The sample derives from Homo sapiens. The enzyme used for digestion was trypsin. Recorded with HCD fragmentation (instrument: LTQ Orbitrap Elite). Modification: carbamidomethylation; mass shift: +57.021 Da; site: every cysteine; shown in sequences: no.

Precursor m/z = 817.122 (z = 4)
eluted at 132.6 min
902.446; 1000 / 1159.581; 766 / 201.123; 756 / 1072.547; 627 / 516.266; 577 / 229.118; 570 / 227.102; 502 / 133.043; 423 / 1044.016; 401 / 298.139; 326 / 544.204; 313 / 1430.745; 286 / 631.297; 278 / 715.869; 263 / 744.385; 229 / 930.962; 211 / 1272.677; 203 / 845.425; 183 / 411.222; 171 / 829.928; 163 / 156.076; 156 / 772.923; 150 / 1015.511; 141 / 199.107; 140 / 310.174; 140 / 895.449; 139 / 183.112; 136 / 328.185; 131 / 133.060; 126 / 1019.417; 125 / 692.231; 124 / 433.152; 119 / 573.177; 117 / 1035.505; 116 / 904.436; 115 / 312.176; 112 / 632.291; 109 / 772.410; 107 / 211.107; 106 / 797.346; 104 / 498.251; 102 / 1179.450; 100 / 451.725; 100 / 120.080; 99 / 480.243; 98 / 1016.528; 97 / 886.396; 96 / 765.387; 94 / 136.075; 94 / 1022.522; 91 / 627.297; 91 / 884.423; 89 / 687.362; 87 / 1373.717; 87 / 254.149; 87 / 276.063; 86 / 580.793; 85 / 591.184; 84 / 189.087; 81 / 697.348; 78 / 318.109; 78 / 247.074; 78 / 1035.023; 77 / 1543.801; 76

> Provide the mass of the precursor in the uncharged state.
3264.459 Da [(m/z − 1.00728) × 4].

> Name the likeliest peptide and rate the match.
EVVTSEDGSDCPEAMDLGTLSGIGTLDGFRH
Confidence in the match: 0.99

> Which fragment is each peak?
imm F 120.08; imm C(cam) 133.04; y_1 156.08; internal TS 189.09; internal PE-CO 199.11; a_2 201.12; y_5^3 211.11; internal PE 227.10; b_2 229.12; internal MD 247.07; internal DC 276.06; internal PEA 298.14; b_3-H2O 310.17; y_2 312.18; internal AMD 318.11; b_3 328.19; b_4-H2O 411.22; y_8^2 451.73; b_5-H2O 498.25; b_5 516.27; internal PEAMD 544.20; b_6-H2O 627.30; y_5 631.30; y_13^2 687.36; y_14^2 715.87; y_6 744.39; y_15^2 772.41; y_16^2 829.93; y_7 845.43; y_8-H2O 884.42; b_9-H2O 886.40; y_17^2 895.45; y_8 902.45; y_18^2 930.96; b_10 1019.42; y_20-H2O^2 1035.02; y_20-NH3^2 1035.51; y_20^2 1044.02; y_10 1072.55; y_11 1159.58; b_11 1179.45; y_12 1272.68; y_13 1373.72; y_14 1430.75; y_15 1543.80